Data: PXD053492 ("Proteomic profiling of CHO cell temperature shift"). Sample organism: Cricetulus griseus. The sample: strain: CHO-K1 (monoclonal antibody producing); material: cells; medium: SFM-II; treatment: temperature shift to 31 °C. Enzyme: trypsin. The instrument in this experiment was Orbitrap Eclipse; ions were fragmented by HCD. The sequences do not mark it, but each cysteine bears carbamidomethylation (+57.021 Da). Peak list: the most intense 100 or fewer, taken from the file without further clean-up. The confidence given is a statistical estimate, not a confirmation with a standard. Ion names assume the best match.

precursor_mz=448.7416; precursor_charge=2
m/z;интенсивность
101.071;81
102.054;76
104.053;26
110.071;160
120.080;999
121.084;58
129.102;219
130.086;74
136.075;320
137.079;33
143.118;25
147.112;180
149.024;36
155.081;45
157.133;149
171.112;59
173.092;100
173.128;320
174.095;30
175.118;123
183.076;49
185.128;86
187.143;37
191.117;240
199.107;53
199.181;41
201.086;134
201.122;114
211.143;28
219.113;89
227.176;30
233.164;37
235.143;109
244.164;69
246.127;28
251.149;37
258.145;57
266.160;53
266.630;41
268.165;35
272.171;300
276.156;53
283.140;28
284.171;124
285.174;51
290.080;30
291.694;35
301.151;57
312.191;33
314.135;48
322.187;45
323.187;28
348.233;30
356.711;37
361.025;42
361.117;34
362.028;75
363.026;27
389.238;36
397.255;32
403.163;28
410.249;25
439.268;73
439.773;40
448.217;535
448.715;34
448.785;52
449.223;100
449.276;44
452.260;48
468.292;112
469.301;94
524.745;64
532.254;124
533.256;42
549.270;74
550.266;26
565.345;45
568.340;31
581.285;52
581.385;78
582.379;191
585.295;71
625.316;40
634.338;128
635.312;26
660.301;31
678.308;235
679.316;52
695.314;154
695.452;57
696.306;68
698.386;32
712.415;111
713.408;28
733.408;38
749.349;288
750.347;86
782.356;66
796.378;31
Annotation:
mz,ion
175.12,y1 +R
272.17,y2 +P
585.30,y5 +PTD
698.39,y6 +L
199.11,b2 +TP
312.19,b3 +L
625.32,b6 +PTD
171.11,a2
Possible identities:
  TPLPTDPR: probable, 90%
Mods: none; Molecular formula: C39H65N11O13; Theoretical neutral mass: 895.4763 Da; Matched intensity: 8%; Species: Cricetulus griseus; Observed mass: 895.469 Da; Residues whose order the peaks leave open: T1-P2, P4-D6
Probable co-eluting peptide: FAECLEK, 2+, precursor 448.71. Ions: y1 147.11, b2 219.11, y2 276.16, y3 389.24, y4 549.27, y5 678.31, y6 749.35